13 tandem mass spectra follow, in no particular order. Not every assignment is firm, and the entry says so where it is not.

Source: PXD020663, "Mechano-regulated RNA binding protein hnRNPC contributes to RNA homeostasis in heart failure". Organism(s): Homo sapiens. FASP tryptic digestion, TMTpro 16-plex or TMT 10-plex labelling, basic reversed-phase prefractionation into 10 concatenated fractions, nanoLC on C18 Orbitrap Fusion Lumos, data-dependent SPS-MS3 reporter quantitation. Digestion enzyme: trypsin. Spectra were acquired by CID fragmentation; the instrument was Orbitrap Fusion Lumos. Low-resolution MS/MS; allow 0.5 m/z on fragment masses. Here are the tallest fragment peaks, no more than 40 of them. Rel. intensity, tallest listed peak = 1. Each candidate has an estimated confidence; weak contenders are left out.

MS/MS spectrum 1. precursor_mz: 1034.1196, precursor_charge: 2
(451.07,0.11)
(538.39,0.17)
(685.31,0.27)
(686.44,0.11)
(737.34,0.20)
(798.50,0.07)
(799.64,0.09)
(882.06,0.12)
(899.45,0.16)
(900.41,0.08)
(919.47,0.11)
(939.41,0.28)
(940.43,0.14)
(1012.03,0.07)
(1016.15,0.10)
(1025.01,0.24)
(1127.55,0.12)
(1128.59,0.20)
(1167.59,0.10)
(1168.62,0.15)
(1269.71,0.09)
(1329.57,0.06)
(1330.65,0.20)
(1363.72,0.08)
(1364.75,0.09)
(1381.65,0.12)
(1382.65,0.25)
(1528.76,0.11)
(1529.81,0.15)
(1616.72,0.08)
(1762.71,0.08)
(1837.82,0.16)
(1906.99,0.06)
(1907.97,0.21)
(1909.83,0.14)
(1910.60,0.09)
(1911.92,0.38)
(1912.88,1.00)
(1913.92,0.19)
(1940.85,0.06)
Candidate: [+304.2071]-K[+304.2071]SDVETIFSK[+304.2071] as its M+1 isotope [confident, 99%]
Mods: a TMTpro tag on the N-terminus, a TMTpro tag on K1 and a TMTpro tag on K10 | Cleavages seen: 7 of 9
Peak assignments:
(451.07,0.11) y1
(538.39,0.17) y2
(685.31,0.27) y3
(686.44,0.11) y3 isotope
(737.34,0.20) b1
(798.50,0.07) y4
(799.64,0.09) ?
(882.06,0.12) ?
(899.45,0.16) y5
(900.41,0.08) y5 isotope
(919.47,0.11) ?
(939.41,0.28) b3
(940.43,0.14) b3 isotope
(1012.03,0.07) ?
(1016.15,0.10) ?
(1025.01,0.24) ?
(1127.55,0.12) y7
(1128.59,0.20) ?
(1167.59,0.10) b5
(1168.62,0.15) ?
(1269.71,0.09) ?
(1329.57,0.06) y9
(1330.65,0.20) ?
(1363.72,0.08) b7-H2O
(1364.75,0.09) b7-NH3
(1381.65,0.12) b7
(1382.65,0.25) ?
(1528.76,0.11) b8
(1529.81,0.15) ?
(1616.72,0.08) ?
(1762.71,0.08) ?
(1837.82,0.16) ?
(1906.99,0.06) ?
(1907.97,0.21) ?
(1909.83,0.14) ?
(1910.60,0.09) ?
(1911.92,0.38) ?
(1912.88,1.00) ?
(1913.92,0.19) ?
(1940.85,0.06) ?

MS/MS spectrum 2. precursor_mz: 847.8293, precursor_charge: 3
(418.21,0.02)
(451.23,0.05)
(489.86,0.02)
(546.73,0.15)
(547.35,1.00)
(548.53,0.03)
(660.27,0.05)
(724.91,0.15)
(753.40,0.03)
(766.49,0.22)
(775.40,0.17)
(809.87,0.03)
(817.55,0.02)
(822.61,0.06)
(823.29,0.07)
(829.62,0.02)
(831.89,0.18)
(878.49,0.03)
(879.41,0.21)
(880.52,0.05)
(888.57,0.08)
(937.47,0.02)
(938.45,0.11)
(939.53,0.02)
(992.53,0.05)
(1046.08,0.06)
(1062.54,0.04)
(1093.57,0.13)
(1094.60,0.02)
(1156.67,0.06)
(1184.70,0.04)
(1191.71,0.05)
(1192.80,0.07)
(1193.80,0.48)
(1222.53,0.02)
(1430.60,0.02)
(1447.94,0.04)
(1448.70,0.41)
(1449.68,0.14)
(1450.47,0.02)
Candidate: [+304.2071]-LK[+304.2071]GADPEETILN[-17.0265]AFK[+304.2071] [likely, 75%]
Peak assignments:
(418.21,0.02) b1
(451.23,0.05) y1
(489.86,0.02) b4^2+
(546.73,0.15) ?
(547.35,1.00) y7^2+ or b5^2+
(548.53,0.03) ?
(660.27,0.05) b7^2+
(724.91,0.15) y10^2+ or b8^2+
(753.40,0.03) ?
(766.49,0.22) y4 or b9-H2O^2+
(775.40,0.17) b9^2+
(809.87,0.03) ?
(817.55,0.02) ?
(822.61,0.06) a2
(823.29,0.07) ?
(829.62,0.02) ?
(831.89,0.18) b10^2+
(878.49,0.03) ?
(879.41,0.21) y5
(880.52,0.05) y5 isotope
(888.57,0.08) b11^2+
(937.47,0.02) ?
(938.45,0.11) ?
(939.53,0.02) ?
(992.53,0.05) y6
(1046.08,0.06) b14^2+
(1062.54,0.04) y14^2+
(1093.57,0.13) y7 or b5
(1094.60,0.02) ?
(1156.67,0.06) ?
(1184.70,0.04) ?
(1191.71,0.05) ?
(1192.80,0.07) ?
(1193.80,0.48) ?
(1222.53,0.02) y8
(1430.60,0.02) ?
(1447.94,0.04) ?
(1448.70,0.41) y10 or b8
(1449.68,0.14) ?
(1450.47,0.02) ?

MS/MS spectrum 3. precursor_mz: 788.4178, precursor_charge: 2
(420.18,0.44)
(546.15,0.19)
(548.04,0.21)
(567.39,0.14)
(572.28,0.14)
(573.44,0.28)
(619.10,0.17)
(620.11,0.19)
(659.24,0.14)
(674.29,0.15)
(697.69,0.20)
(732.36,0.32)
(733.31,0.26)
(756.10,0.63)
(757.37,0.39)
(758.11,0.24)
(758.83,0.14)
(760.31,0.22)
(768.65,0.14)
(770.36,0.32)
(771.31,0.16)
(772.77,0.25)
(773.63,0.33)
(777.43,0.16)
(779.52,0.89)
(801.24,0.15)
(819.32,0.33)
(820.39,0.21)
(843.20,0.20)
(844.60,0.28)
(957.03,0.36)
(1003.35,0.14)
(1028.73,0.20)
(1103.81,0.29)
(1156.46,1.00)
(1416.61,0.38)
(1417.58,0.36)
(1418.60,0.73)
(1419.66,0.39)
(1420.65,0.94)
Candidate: [+304.2071]-DGAALSPSPNWR as its M+1 isotope [confident, 98%]
Mods: a TMTpro tag on the N-terminus | Cleavages seen: 7 of 11
Peak assignments:
(420.18,0.44) b1
(546.15,0.19) ?
(548.04,0.21) b3
(567.39,0.14) ?
(572.28,0.14) y4
(573.44,0.28) ?
(619.10,0.17) b4
(620.11,0.19) ?
(659.24,0.14) y5
(674.29,0.15) ?
(697.69,0.20) ?
(732.36,0.32) b5
(733.31,0.26) ?
(756.10,0.63) y6
(757.37,0.39) ?
(758.11,0.24) ?
(758.83,0.14) ?
(760.31,0.22) ?
(768.65,0.14) ?
(770.36,0.32) ?
(771.31,0.16) ?
(772.77,0.25) ?
(773.63,0.33) ?
(777.43,0.16) ?
(779.52,0.89) ?
(801.24,0.15) b6-H2O
(819.32,0.33) b6
(820.39,0.21) b6 isotope
(843.20,0.20) y7
(844.60,0.28) ?
(957.03,0.36) ?
(1003.35,0.14) b8
(1028.73,0.20) ?
(1103.81,0.29) ?
(1156.46,1.00) ?
(1416.61,0.38) ?
(1417.58,0.36) ?
(1418.60,0.73) ?
(1419.66,0.39) ?
(1420.65,0.94) ?

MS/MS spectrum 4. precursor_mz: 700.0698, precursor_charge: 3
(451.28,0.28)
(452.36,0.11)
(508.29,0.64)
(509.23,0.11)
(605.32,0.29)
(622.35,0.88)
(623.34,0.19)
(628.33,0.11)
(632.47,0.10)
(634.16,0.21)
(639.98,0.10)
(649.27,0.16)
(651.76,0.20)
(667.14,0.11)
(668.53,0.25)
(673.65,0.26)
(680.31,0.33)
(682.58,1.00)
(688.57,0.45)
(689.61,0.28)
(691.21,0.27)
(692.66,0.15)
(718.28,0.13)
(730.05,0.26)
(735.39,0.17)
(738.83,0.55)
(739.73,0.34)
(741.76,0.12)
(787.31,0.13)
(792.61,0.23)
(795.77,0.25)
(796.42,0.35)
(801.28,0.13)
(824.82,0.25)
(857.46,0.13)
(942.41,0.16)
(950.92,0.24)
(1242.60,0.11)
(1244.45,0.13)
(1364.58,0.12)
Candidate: VVSVLTVVHQDWLNGK[+304.2071] [confident, 99%]
Mods: a TMTpro tag on K16 | Cleavages seen: 9 of 15
Peak assignments:
(451.28,0.28) y1
(452.36,0.11) y1 isotope
(508.29,0.64) y2
(509.23,0.11) y2 isotope
(605.32,0.29) y3-NH3 or y13^3+
(622.35,0.88) y3
(623.34,0.19) y3 isotope
(628.33,0.11) ?
(632.47,0.10) ?
(634.16,0.21) y14^3+
(639.98,0.10) ?
(649.27,0.16) ?
(651.76,0.20) y8^2+
(667.14,0.11) y15^3+
(668.53,0.25) ?
(673.65,0.26) ?
(680.31,0.33) b7-H2O
(682.58,1.00) b12^2+
(688.57,0.45) ?
(689.61,0.28) ?
(691.21,0.27) ?
(692.66,0.15) ?
(718.28,0.13) ?
(730.05,0.26) b13-H2O^2+
(735.39,0.17) y4
(738.83,0.55) b13^2+
(739.73,0.34) ?
(741.76,0.12) ?
(787.31,0.13) ?
(792.61,0.23) ?
(795.77,0.25) ?
(796.42,0.35) b14^2+
(801.28,0.13) y11^2+
(824.82,0.25) b15^2+
(857.46,0.13) y12^2+
(942.41,0.16) ?
(950.92,0.24) y14^2+
(1242.60,0.11) ?
(1244.45,0.13) ?
(1364.58,0.12) ?

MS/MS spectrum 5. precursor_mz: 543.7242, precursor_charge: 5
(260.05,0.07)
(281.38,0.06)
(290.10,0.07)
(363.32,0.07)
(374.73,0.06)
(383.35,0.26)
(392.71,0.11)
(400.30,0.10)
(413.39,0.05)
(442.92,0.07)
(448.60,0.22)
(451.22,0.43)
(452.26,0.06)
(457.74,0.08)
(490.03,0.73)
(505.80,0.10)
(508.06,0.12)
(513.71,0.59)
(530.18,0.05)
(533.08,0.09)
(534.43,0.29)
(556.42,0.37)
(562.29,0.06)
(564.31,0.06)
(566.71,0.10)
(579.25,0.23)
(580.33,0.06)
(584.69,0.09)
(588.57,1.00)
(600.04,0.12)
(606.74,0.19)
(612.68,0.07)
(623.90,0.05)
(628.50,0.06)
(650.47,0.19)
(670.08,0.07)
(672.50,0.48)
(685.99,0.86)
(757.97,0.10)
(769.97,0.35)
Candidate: [+304.2071]-LRLDVPISGDPAPTVIWQK[+304.2071] as its M+1 isotope [confident, 99%]
Mods: a TMTpro tag on the N-terminus and a TMTpro tag on K19 | Cleavages seen: 8 of 18
Peak assignments:
(260.05,0.07) ?
(281.38,0.06) ?
(290.10,0.07) ?
(363.32,0.07) ?
(374.73,0.06) ?
(383.35,0.26) y3^2+
(392.71,0.11) ?
(400.30,0.10) ?
(413.39,0.05) ?
(442.92,0.07) ?
(448.60,0.22) ?
(451.22,0.43) y1
(452.26,0.06) y1 isotope
(457.74,0.08) ?
(490.03,0.73) ?
(505.80,0.10) ?
(508.06,0.12) ?
(513.71,0.59) ?
(530.18,0.05) ?
(533.08,0.09) ?
(534.43,0.29) ?
(556.42,0.37) b7^2+ or b2-H2O
(562.29,0.06) y2-NH3
(564.31,0.06) ?
(566.71,0.10) ?
(579.25,0.23) y2
(580.33,0.06) y2 isotope
(584.69,0.09) ?
(588.57,1.00) y7^2+
(600.04,0.12) b8^2+
(606.74,0.19) ?
(612.68,0.07) ?
(623.90,0.05) y8^2+
(628.50,0.06) b9^2+
(650.47,0.19) ?
(670.08,0.07) ?
(672.50,0.48) y9^2+
(685.99,0.86) b10^2+
(757.97,0.10) ?
(769.97,0.35) b12^2+

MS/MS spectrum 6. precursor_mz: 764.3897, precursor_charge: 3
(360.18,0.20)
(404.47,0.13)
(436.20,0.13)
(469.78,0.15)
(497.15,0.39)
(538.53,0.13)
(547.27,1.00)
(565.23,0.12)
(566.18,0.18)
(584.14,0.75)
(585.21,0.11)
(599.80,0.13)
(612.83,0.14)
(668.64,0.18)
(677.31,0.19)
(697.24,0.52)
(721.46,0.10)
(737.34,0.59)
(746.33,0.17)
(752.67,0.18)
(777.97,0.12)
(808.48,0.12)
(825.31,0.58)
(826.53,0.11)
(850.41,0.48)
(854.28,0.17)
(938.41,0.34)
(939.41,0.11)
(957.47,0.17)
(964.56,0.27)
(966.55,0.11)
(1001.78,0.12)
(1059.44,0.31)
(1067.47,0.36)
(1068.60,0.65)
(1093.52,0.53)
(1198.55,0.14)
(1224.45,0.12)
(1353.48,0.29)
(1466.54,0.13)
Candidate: [+304.2071]-M[+15.9949]EGDLNEIEIQLSHANR as its M+2 isotope [possible, 60%]; alternatively [+304.2071]-MEGDLNEIEIQLSH[+15.9949]ANR as its M+2 isotope [possible, 40%]
Peak assignments (best match):
(360.18,0.20) y3
(404.47,0.13) ?
(436.20,0.13) ?
(469.78,0.15) y8^2+
(497.15,0.39) y4
(538.53,0.13) ?
(547.27,1.00) ?
(565.23,0.12) ?
(566.18,0.18) y5-H2O
(584.14,0.75) y5
(585.21,0.11) y5 isotope
(599.80,0.13) ?
(612.83,0.14) ?
(668.64,0.18) ?
(677.31,0.19) ?
(697.24,0.52) y6
(721.46,0.10) ?
(737.34,0.59) ?
(746.33,0.17) ?
(752.67,0.18) ?
(777.97,0.12) ?
(808.48,0.12) ?
(825.31,0.58) y7
(826.53,0.11) ?
(850.41,0.48) ?
(854.28,0.17) ?
(938.41,0.34) y8
(939.41,0.11) y8 isotope
(957.47,0.17) ?
(964.56,0.27) ?
(966.55,0.11) ?
(1001.78,0.12) ?
(1059.44,0.31) ?
(1067.47,0.36) y9
(1068.60,0.65) ?
(1093.52,0.53) ?
(1198.55,0.14) ?
(1224.45,0.12) ?
(1353.48,0.29) ?
(1466.54,0.13) ?

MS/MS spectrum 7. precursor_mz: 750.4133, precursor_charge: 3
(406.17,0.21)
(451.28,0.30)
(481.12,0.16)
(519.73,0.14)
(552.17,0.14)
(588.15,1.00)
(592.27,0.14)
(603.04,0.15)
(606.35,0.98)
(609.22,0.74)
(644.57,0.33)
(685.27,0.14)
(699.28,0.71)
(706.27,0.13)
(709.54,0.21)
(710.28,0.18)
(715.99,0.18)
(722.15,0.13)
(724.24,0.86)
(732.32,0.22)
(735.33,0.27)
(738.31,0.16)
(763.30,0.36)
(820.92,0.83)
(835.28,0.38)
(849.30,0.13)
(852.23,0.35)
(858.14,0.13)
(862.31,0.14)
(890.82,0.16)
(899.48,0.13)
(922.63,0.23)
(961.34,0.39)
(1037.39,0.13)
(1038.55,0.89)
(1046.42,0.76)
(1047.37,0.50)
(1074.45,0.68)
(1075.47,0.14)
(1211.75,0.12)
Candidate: [+304.2071]-TPMDLVLHWQN[+0.9840]GTK[+304.2071] [confident, 99%]
Mods: a TMTpro tag on the N-terminus, deamidation on N11 and a TMTpro tag on K14 | Cleavages seen: 10 of 13
Peak assignments:
(406.17,0.21) b1
(451.28,0.30) y1
(481.12,0.16) b6^2+
(519.73,0.14) y6^2+
(552.17,0.14) y2
(588.15,1.00) y7^2+
(592.27,0.14) y3-NH3
(603.04,0.15) ?
(606.35,0.98) b8^2+ or a3
(609.22,0.74) y3
(644.57,0.33) y8^2+
(685.27,0.14) y9-H2O^2+
(699.28,0.71) b9^2+
(706.27,0.13) y4-H2O
(709.54,0.21) ?
(710.28,0.18) ?
(715.99,0.18) ?
(722.15,0.13) ?
(724.24,0.86) y4
(732.32,0.22) ?
(735.33,0.27) ?
(738.31,0.16) ?
(763.30,0.36) b10^2+
(820.92,0.83) b11^2+
(835.28,0.38) ?
(849.30,0.13) b12^2+
(852.23,0.35) y5
(858.14,0.13) ?
(862.31,0.14) b5
(890.82,0.16) b13-H2O^2+
(899.48,0.13) ?
(922.63,0.23) y13^2+
(961.34,0.39) b6
(1037.39,0.13) ?
(1038.55,0.89) y6
(1046.42,0.76) ?
(1047.37,0.50) ?
(1074.45,0.68) b7
(1075.47,0.14) b7 isotope
(1211.75,0.12) b8

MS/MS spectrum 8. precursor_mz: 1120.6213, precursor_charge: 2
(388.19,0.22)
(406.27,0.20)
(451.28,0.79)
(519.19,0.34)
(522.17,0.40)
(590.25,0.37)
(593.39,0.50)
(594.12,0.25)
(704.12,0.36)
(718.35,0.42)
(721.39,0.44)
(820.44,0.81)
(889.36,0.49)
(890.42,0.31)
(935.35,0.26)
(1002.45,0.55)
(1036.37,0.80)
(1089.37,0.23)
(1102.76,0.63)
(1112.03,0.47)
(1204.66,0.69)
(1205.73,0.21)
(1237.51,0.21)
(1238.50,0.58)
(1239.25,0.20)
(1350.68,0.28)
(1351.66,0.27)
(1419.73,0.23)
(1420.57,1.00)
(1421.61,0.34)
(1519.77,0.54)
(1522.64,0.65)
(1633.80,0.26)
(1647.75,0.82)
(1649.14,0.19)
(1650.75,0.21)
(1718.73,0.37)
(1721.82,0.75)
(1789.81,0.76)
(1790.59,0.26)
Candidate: [+304.2071]-TIAQGNLSN[+0.9840]TDVQAAK[+304.2071] [confident, 99%]
Mods: a TMTpro tag on the N-terminus, deamidation on N9 and a TMTpro tag on K16 | Cleavages seen: 14 of 15
Peak assignments:
(388.19,0.22) ?
(406.27,0.20) b1
(451.28,0.79) y1
(519.19,0.34) b2
(522.17,0.40) y2
(590.25,0.37) b3
(593.39,0.50) y3
(594.12,0.25) ?
(704.12,0.36) ?
(718.35,0.42) b4
(721.39,0.44) y4
(820.44,0.81) y5
(889.36,0.49) b6
(890.42,0.31) b6 isotope
(935.35,0.26) y6
(1002.45,0.55) b7
(1036.37,0.80) y7
(1089.37,0.23) b8
(1102.76,0.63) ?
(1112.03,0.47) ?
(1204.66,0.69) b9
(1205.73,0.21) b9 isotope
(1237.51,0.21) ?
(1238.50,0.58) y9
(1239.25,0.20) ?
(1350.68,0.28) ?
(1351.66,0.27) y10
(1419.73,0.23) ?
(1420.57,1.00) b11
(1421.61,0.34) b11 isotope
(1519.77,0.54) b12
(1522.64,0.65) y12
(1633.80,0.26) y13-NH3
(1647.75,0.82) b13
(1649.14,0.19) ?
(1650.75,0.21) y13
(1718.73,0.37) b14
(1721.82,0.75) y14
(1789.81,0.76) b15
(1790.59,0.26) ?

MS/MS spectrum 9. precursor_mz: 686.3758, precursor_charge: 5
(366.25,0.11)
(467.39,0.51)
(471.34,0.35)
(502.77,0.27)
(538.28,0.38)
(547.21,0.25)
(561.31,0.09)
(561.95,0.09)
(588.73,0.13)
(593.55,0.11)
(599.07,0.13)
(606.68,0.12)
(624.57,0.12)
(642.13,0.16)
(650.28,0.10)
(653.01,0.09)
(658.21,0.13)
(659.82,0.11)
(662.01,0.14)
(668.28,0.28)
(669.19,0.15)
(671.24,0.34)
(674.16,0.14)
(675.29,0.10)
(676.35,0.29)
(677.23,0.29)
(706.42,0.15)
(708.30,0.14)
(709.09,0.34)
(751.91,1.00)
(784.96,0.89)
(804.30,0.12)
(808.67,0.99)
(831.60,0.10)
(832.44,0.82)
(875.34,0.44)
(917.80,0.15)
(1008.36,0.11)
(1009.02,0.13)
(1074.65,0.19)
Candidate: [+304.2071]-EIEQEAAVELSQLRDPQHDLDRVK[+304.2071] as its M+1 isotope [confident, 99%]
Mods: a TMTpro tag on the N-terminus and a TMTpro tag on K24 | Cleavages seen: 11 of 23
Peak assignments:
(366.25,0.11) ?
(467.39,0.51) ?
(471.34,0.35) ?
(502.77,0.27) ?
(538.28,0.38) b7^2+
(547.21,0.25) b2
(561.31,0.09) ?
(561.95,0.09) ?
(588.73,0.13) ?
(593.55,0.11) ?
(599.07,0.13) ?
(606.68,0.12) ?
(624.57,0.12) ?
(642.13,0.16) y13^3+
(650.28,0.10) ?
(653.01,0.09) ?
(658.21,0.13) b3-H2O or y8^2+
(659.82,0.11) ?
(662.01,0.14) ?
(668.28,0.28) ?
(669.19,0.15) ?
(671.24,0.34) y14^3+
(674.16,0.14) ?
(675.29,0.10) ?
(676.35,0.29) b3
(677.23,0.29) ?
(706.42,0.15) y3
(708.30,0.14) ?
(709.09,0.34) y15^3+ or b10^2+
(751.91,1.00) y16^3+
(784.96,0.89) y17^3+
(804.30,0.12) b4
(808.67,0.99) y18^3+
(831.60,0.10) ?
(832.44,0.82) y19^3+
(875.34,0.44) y20^3+
(917.80,0.15) ?
(1008.36,0.11) ?
(1009.02,0.13) b15^2+
(1074.65,0.19) ?

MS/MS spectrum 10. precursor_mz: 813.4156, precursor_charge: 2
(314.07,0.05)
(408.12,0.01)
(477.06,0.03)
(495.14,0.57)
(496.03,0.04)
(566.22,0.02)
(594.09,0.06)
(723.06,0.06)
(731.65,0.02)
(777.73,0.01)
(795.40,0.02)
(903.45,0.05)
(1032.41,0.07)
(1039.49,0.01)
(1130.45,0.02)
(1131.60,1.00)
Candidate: [+304.2071]-ELQDIEVPESY [probable, 85%]
Mods: a TMTpro tag on the N-terminus | Cleavages seen: 3 of 10
Peak assignments:
(314.07,0.05) ?
(408.12,0.01) ?
(477.06,0.03) y4-H2O
(495.14,0.57) y4
(496.03,0.04) y4 isotope
(566.22,0.02) ?
(594.09,0.06) y5
(723.06,0.06) y6
(731.65,0.02) ?
(777.73,0.01) ?
(795.40,0.02) ?
(903.45,0.05) b5
(1032.41,0.07) b6
(1039.49,0.01) ?
(1130.45,0.02) ?
(1131.60,1.00) b7

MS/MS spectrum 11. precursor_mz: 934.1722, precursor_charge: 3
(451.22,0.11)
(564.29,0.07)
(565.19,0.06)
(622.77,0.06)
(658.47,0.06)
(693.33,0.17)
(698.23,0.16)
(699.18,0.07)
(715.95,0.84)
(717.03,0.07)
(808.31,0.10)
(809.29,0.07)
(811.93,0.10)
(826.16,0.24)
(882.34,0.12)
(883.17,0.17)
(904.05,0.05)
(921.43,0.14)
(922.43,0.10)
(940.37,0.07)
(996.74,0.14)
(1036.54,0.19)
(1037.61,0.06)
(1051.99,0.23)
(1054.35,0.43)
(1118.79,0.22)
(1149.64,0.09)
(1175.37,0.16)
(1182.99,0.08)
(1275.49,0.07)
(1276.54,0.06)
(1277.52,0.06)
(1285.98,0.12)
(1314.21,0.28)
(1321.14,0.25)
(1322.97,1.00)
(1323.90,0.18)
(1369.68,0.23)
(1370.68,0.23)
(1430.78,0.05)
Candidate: [+304.2071]-MFDK[+304.2071]NADGYIDLDELK[+304.2071] as its M+1 isotope [probable, 90%]
Mods: a TMTpro tag on the N-terminus, a TMTpro tag on K4 and a TMTpro tag on K16 | Cleavages seen: 12 of 15
Peak assignments:
(451.22,0.11) y1
(564.29,0.07) y2
(565.19,0.06) ?
(622.77,0.06) b5^2+
(658.47,0.06) b6^2+
(693.33,0.17) y3
(698.23,0.16) b3
(699.18,0.07) b3 isotope
(715.95,0.84) b7^2+
(717.03,0.07) ?
(808.31,0.10) y4
(809.29,0.07) ?
(811.93,0.10) ?
(826.16,0.24) b9^2+
(882.34,0.12) b10^2+
(883.17,0.17) ?
(904.05,0.05) ?
(921.43,0.14) y5
(922.43,0.10) y5 isotope
(940.37,0.07) b11^2+
(996.74,0.14) b12^2+
(1036.54,0.19) y6
(1037.61,0.06) y6 isotope
(1051.99,0.23) y13^2+
(1054.35,0.43) b13^2+
(1118.79,0.22) b14^2+
(1149.64,0.09) y7
(1175.37,0.16) b15^2+
(1182.99,0.08) y15^2+
(1275.49,0.07) ?
(1276.54,0.06) ?
(1277.52,0.06) ?
(1285.98,0.12) ?
(1314.21,0.28) ?
(1321.14,0.25) ?
(1322.97,1.00) ?
(1323.90,0.18) ?
(1369.68,0.23) y9
(1370.68,0.23) y9 isotope
(1430.78,0.05) b7

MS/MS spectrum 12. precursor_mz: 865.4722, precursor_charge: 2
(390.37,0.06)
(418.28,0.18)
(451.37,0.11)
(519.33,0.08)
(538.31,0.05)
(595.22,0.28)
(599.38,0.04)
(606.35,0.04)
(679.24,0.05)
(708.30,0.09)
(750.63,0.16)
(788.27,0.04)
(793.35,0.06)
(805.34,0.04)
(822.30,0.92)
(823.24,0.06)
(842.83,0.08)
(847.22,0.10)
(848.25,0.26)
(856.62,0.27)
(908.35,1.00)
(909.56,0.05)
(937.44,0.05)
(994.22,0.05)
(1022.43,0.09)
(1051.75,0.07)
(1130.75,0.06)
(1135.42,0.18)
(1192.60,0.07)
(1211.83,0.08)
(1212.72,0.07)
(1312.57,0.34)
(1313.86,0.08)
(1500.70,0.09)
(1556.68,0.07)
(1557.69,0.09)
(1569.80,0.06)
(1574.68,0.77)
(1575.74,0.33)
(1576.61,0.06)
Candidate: [+304.2071]-ITC[+57.0215]GGN[+0.9840]NIGSK[+304.2071] [confident, 98%]
Mods: a TMTpro tag on the N-terminus, carbamidomethylation on C3, deamidation on N6 and a TMTpro tag on K11 | Cleavages seen: 9 of 10
Peak assignments:
(390.37,0.06) a1
(418.28,0.18) b1
(451.37,0.11) y1
(519.33,0.08) b2
(538.31,0.05) y2
(595.22,0.28) y3
(599.38,0.04) ?
(606.35,0.04) y9^2+
(679.24,0.05) b3
(708.30,0.09) y4 or a4
(750.63,0.16) ?
(788.27,0.04) ?
(793.35,0.06) b5
(805.34,0.04) y5-NH3
(822.30,0.92) y5
(823.24,0.06) y5 isotope
(842.83,0.08) ?
(847.22,0.10) ?
(848.25,0.26) ?
(856.62,0.27) precursor-H2O^2+
(908.35,1.00) b6
(909.56,0.05) ?
(937.44,0.05) y6
(994.22,0.05) ?
(1022.43,0.09) b7
(1051.75,0.07) y8
(1130.75,0.06) ?
(1135.42,0.18) b8
(1192.60,0.07) b9
(1211.83,0.08) y9
(1212.72,0.07) y9 isotope
(1312.57,0.34) y10
(1313.86,0.08) ?
(1500.70,0.09) ?
(1556.68,0.07) ?
(1557.69,0.09) ?
(1569.80,0.06) ?
(1574.68,0.77) ?
(1575.74,0.33) ?
(1576.61,0.06) ?

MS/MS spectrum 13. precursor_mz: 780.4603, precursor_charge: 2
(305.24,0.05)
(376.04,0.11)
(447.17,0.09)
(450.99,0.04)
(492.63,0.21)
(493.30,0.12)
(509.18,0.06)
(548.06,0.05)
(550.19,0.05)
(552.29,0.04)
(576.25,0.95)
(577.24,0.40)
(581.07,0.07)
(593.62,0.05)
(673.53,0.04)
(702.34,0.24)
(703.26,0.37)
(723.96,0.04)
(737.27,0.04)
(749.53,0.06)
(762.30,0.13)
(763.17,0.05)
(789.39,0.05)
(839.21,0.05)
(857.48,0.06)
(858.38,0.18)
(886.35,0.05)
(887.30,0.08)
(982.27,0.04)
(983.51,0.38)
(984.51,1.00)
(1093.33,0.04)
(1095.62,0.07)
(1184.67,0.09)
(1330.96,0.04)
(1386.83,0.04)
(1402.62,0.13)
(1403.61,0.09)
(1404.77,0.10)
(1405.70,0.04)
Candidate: [+304.2071]-AAEPPSPPGK[+304.2071] as its M+1 isotope [confident, 99%]
Mods: a TMTpro tag on the N-terminus and a TMTpro tag on K10 | Cleavages seen: 6 of 9
Peak assignments:
(305.24,0.05) ?
(376.04,0.11) b1
(447.17,0.09) b2
(450.99,0.04) ?
(492.63,0.21) y7^2+
(493.30,0.12) ?
(509.18,0.06) ?
(548.06,0.05) ?
(550.19,0.05) ?
(552.29,0.04) ?
(576.25,0.95) b3
(577.24,0.40) b3 isotope
(581.07,0.07) ?
(593.62,0.05) ?
(673.53,0.04) ?
(702.34,0.24) y4
(703.26,0.37) ?
(723.96,0.04) ?
(737.27,0.04) ?
(749.53,0.06) ?
(762.30,0.13) ?
(763.17,0.05) ?
(789.39,0.05) y5
(839.21,0.05) ?
(857.48,0.06) b6
(858.38,0.18) ?
(886.35,0.05) y6
(887.30,0.08) ?
(982.27,0.04) ?
(983.51,0.38) y7
(984.51,1.00) ?
(1093.33,0.04) ?
(1095.62,0.07) y8-NH3
(1184.67,0.09) ?
(1330.96,0.04) ?
(1386.83,0.04) ?
(1402.62,0.13) ?
(1403.61,0.09) ?
(1404.77,0.10) ?
(1405.70,0.04) ?